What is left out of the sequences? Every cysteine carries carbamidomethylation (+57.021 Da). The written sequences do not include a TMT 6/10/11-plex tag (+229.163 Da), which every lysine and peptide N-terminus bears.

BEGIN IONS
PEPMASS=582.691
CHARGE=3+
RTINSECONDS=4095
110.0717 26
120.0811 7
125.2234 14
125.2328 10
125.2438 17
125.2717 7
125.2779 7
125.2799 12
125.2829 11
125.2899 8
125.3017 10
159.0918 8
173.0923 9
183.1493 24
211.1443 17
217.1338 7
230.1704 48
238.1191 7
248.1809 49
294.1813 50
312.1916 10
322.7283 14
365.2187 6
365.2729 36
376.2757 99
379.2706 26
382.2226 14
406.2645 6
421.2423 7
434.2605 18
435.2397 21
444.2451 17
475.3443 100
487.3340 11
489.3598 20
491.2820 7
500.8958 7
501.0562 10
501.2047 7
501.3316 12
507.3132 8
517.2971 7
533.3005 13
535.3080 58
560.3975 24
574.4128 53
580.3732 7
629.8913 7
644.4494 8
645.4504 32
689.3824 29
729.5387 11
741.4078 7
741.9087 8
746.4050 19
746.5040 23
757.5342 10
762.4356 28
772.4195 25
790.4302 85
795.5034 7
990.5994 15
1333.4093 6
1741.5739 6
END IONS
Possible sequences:
1. GFTPGTPLTAVVK, very strong, 99%
Chemical formula: C76[13C]8H138N16[15N]2O21
Cleavages seen: 9 of 12
Organism: Gadus morhua
Precursor neutral mass: 1745.051 Da
Order taken from the database: G1-F2, P4-G5, P7-L8
Fragment ions:
- 475.3443: y2
- 376.2757: y1
- 790.4302: b6
- 535.3080: b3
- 574.4128: y3
- 294.1813: int. TPL-H2O
- 230.1704: tag ion
- 645.4504: y4
- 689.3824: b5
- 762.4356: a6
- 772.4195: b6-H2O
- 183.1493: int. PL-CO
- 746.5040: y5
- 434.2605: b2
- 211.1443: int. PL
- 312.1916: int. TPL
- 173.0923: int. TA
- 507.3132: a3
- 517.2971: b3-H2O
- 120.0811: Imm-F
- 406.2645: a2

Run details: Material from Gadus morhua was analysed. The sample: material: liver. The protease used was trypsin. Fragmentation was carried out by HCD, with Q Exactive as the instrument.